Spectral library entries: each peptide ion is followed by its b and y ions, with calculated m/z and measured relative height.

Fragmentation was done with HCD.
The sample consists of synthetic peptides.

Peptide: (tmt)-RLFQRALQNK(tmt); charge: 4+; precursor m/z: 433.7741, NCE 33
1) {731.461, 8} = y4
2) {678.907, 13} = b9++
3) {673.909, 18} = y9++
4) {621.885, 12} = b8++
5) {618.377, 27} = y3
6) {617.367, 23} = y8++
7) {557.856, 40} = b7++
8) {543.833, 17} = y7++
9) {490.319, 93} = y2
10) {479.803, 15} = y6++
11) {465.795, 8} = b5++
12) {452.940, 17} = b9+++
13) {414.926, 22} = b8+++
14) {387.745, 22} = b4++
15) {376.276, 100} = y1
16) {372.240, 7} = b7+++
17) {323.716, 12} = b3++
18) {310.866, 20} = b5+++
19) {250.181, 5} = b2++
20) {193.639, 22} = b1++

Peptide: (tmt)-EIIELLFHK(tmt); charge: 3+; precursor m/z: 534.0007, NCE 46
1) {940.592, 3} = b6
2) {827.508, 23} = b5
3) {773.487, 3} = y4
4) {714.424, 100} = b4
5) {660.403, 16} = y3
6) {585.381, 47} = b3
7) {513.335, 37} = y2
8) {472.297, 57} = b2
9) {376.276, 68} = y1
10) {359.213, 40} = b1
11) {330.705, 3} = y3++
12) {257.171, 36} = y2++

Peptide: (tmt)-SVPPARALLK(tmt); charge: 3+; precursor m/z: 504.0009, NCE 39
1) {681.413, 11} = b5
2) {673.481, 26} = y4
3) {602.444, 21} = y3
4) {597.400, 11} = y9++
5) {567.863, 11} = b9++
6) {547.866, 58} = y8++
7) {511.321, 5} = b8++
8) {499.340, 5} = y7++
9) {489.360, 47} = y2
10) {419.261, 26} = b6++
11) {416.271, 100} = b2
12) {376.276, 53} = y1
13) {317.202, 32} = b1

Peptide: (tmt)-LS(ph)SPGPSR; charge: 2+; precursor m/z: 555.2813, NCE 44
1) {751.359, 11} = b5
2) {600.310, 41} = y6
3) {597.285, 4} = b3
4) {513.278, 70} = y5
5) {510.253, 5} = b2
6) {416.225, 11} = y4
7) {359.204, 13} = y3
8) {343.254, 54} = b1
9) {262.151, 4} = y2
10) {175.119, 100} = y1

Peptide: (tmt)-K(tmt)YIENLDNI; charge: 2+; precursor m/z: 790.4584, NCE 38
1) {1334.772, 5} = b7
2) {1219.745, 2} = b6
3) {1106.661, 10} = b5
4) {992.618, 7} = b4
5) {863.576, 6} = b3
6) {750.491, 9} = b2
7) {724.911, 26} = b8++
8) {667.890, 100} = b7++
9) {610.376, 20} = b6++
10) {587.428, 13} = b1
11) {553.834, 75} = b5++
12) {496.813, 45} = b4++
13) {361.172, 1} = y3
14) {246.145, 5} = y2
15) {132.102, 1} = y1

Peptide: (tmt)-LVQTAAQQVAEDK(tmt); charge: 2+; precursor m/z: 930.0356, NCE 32
1) {1516.817, 14} = y12
2) {1483.795, 18} = b12
3) {1417.748, 17} = y11
4) {1368.768, 7} = b11
5) {1289.690, 18} = y10
6) {1239.726, 8} = b10
7) {1188.642, 19} = y9
8) {1168.689, 17} = b9
9) {1117.605, 26} = y8
10) {1069.620, 22} = b8
11) {1046.568, 17} = y7
12) {941.562, 24} = b7
13) {918.509, 18} = y6
14) {813.503, 29} = b6
15) {790.451, 23} = y5
16) {742.466, 35} = b5
17) {691.382, 44} = y4
18) {671.429, 33} = b4
19) {620.345, 22} = y3
20) {570.381, 47} = b3
21) {491.303, 29} = y2
22) {442.323, 58} = b2
23) {376.276, 100} = y1
24) {343.254, 68} = b1

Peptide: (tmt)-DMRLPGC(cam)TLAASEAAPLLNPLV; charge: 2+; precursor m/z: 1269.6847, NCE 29
1) {1984.019, 2} = b17
2) {1773.882, 14} = b15
3) {1702.845, 4} = b14
4) {1631.808, 3} = b13
5) {1415.734, 4} = b11
6) {1344.697, 3} = b10
7) {1273.659, 4} = b9
8) {1211.145, 21} = b21++
9) {1154.603, 6} = b20++
10) {1106.077, 100} = b19++
11) {1097.590, 5} = y21++
12) {1049.055, 41} = b18++
13) {992.513, 37} = b17++
14) {935.971, 8} = b16++
15) {887.445, 50} = b15++
16) {851.926, 16} = b14++
17) {836.524, 5} = y8
18) {816.408, 9} = b13++
19) {765.487, 22} = y7
20) {745.423, 3} = b4
21) {708.370, 1} = b11++
22) {632.339, 2} = b3
23) {442.266, 15} = y4
24) {345.197, 13} = b1
25) {328.223, 34} = y3
26) {231.170, 4} = y2

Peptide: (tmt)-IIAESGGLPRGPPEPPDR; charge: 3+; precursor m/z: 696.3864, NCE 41
1) {1067.630, 1} = b9
2) {970.577, 9} = b8
3) {957.020, 4} = b17++
4) {872.952, 7} = y17++
5) {864.421, 14} = y8
6) {857.493, 24} = b7
7) {816.410, 5} = y16++
8) {807.400, 9} = y7
9) {802.454, 21} = b14++
10) {800.472, 5} = b6
11) {780.892, 1} = y15++
12) {743.450, 4} = b5
13) {737.933, 2} = b13++
14) {716.371, 8} = y14++
15) {710.347, 6} = y6
16) {689.406, 2} = b12++
17) {672.855, 1} = y13++
18) {656.418, 14} = b4
19) {640.880, 11} = b11++
20) {615.833, 1} = y11++
21) {613.294, 1} = y5
22) {612.369, 8} = b10++
23) {559.291, 4} = y10++
24) {527.375, 16} = b3
25) {484.251, 100} = y4
26) {456.338, 23} = b2
27) {404.203, 4} = y7++
28) {387.199, 6} = y3
29) {355.677, 1} = y6++
30) {343.254, 43} = b1
31) {290.146, 4} = y2
32) {175.119, 84} = y1

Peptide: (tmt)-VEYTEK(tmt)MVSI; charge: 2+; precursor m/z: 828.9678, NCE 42
1) {1328.697, 4} = y9
2) {1199.654, 5} = y8
3) {1036.591, 7} = y7
4) {935.543, 6} = y6
5) {851.435, 37} = b5
6) {806.501, 12} = y5
7) {763.420, 5} = b9++
8) {722.392, 23} = b4
9) {719.904, 8} = b8++
10) {670.370, 24} = b7++
11) {621.345, 39} = b3
12) {604.850, 54} = b6++
13) {458.281, 100} = b2
14) {329.239, 76} = b1
15) {219.134, 6} = y2
16) {132.102, 1} = y1

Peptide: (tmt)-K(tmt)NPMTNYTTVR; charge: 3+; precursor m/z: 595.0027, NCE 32
1) {1082.530, 25} = y9
2) {854.437, 50} = y7
3) {804.945, 50} = b10++
4) {755.410, 25} = b9++
5) {704.887, 25} = b8++
6) {654.363, 25} = b7++
7) {572.831, 50} = b6++
8) {465.286, 50} = b4++
9) {351.239, 50} = b2++
10) {175.119, 100} = y1